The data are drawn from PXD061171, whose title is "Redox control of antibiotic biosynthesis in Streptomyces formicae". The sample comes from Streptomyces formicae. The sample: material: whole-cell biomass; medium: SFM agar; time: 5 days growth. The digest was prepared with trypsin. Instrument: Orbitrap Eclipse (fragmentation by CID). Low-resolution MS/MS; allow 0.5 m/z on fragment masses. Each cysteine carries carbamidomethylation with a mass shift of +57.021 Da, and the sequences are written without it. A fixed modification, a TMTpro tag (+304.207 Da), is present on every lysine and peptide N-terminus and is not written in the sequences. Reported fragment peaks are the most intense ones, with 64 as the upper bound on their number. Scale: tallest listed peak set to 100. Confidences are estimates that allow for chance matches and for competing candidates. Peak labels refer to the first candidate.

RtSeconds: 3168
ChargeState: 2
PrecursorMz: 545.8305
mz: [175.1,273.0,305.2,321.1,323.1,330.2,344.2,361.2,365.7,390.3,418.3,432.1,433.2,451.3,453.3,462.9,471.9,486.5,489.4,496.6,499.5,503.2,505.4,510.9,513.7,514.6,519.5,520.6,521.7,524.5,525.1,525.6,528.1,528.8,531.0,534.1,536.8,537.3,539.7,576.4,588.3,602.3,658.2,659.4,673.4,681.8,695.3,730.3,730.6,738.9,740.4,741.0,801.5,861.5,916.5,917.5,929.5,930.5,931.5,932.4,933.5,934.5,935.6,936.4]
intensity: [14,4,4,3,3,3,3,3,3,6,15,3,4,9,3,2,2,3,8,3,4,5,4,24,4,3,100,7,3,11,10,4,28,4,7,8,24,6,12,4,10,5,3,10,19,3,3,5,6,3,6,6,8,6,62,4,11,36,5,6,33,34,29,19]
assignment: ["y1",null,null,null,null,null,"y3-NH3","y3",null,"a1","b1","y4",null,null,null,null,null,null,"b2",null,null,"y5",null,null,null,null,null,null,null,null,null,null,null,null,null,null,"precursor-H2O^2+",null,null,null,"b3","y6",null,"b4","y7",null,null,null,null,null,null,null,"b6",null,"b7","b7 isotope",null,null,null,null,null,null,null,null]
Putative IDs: {"LAVAAADR": "99%"}
Modified residues: only the fixed ones
Chemical formula: C41[13C]7H84N12[15N]2O14
Calculated monoisotopic mass: 1089.6467 Da
Mass error: -0.2 ppm
Share of listed intensity explained: 28%
Bonds covered: 7 of 7
Protein: D-lactate dehydrogenase (cytochrome) (KY5_0520, A0A291Q206)
Protein positions: 680-687
Species: Streptomyces formicae
Observed mass: 1089.646 Da